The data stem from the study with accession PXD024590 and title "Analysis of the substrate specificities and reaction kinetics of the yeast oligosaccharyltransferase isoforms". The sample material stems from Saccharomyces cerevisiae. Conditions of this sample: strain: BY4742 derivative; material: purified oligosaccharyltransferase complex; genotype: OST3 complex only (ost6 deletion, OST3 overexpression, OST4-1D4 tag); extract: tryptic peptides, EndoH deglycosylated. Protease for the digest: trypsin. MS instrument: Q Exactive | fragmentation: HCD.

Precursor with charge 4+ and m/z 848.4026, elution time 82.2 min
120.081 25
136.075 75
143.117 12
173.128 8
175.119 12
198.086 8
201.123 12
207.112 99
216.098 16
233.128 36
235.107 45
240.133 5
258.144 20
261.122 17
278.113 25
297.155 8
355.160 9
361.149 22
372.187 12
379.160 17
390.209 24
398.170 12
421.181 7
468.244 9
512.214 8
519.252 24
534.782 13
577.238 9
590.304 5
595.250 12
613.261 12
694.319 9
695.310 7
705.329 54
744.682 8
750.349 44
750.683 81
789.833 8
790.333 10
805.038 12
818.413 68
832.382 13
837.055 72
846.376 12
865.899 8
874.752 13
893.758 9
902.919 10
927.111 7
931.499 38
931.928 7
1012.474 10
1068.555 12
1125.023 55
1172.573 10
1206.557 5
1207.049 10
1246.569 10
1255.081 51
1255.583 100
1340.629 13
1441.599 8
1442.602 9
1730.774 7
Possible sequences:
* SFYNTVGIPYPEH(+57.02)VGMSEEQHLLWETNR (confidence 0.35)
* SFYNTVGIPYPEHVGMSEE(+57.02)QHLLWETNR (confidence 0.10)
* SFYNTVGIPYPEHVGM(+57.02)SEEQHLLWETNR (confidence 0.10)
* SFYNTVGIPYPEHVGMSE(+57.02)EQHLLWETNR (confidence 0.10)
* none of these (confidence 0.35)
Same sequence; the site is what is uncertain.
Precursor neutral mass: 3389.581 Da
Fragment matches for the first candidate:
120.081 25 F immonium
136.075 75 Y immonium
143.117 12 unknown
173.128 8 internal-TV-CO
175.119 12 y1
198.086 8 internal-NT-H2O
201.123 12 internal-TV
207.112 99 a2
216.098 16 internal-NT
233.128 36 internal-PY-CO
235.107 45 b2
240.133 5 internal-TVG-H2O
258.144 20 internal-TVG
261.122 17 internal-PY
278.113 25 internal-YN
297.155 8 unknown
355.160 9 unknown
361.149 22 internal-YNT-H2O
372.187 12 internal-NTVG
379.160 17 internal-YNT
390.209 24 y3
398.170 12 b3
421.181 7 internal-PEH(+57.02)
468.244 9 unknown
512.214 8 b4
519.252 24 y4
534.782 13 y8++
577.238 9 unknown
590.304 5 unknown
595.250 12 b5-H2O
613.261 12 b5
694.319 9 b6-H2O
695.310 7 unknown
705.329 54 y5
744.682 8 unknown
750.349 44 y18+++
750.683 81 y18+++ iso1
789.833 8 unknown
790.333 10 unknown
805.038 12 unknown
818.413 68 y6
832.382 13 unknown
837.055 72 y20+++
846.376 12 unknown
865.899 8 unknown
874.752 13 y21+++
893.758 9 y22+++
902.919 10 unknown
927.111 7 unknown
931.499 38 y7
931.928 7 unknown
1012.474 10 unknown
1068.555 12 y8
1125.023 55 y18++
1172.573 10 unknown
1206.557 5 y19++
1207.049 10 y19++ iso1
1246.569 10 y20-NH3++
1255.081 51 y20++
1255.583 100 y20++ iso1
1340.629 13 unknown
1441.599 8 unknown
1442.602 9 unknown
1730.774 7 unknown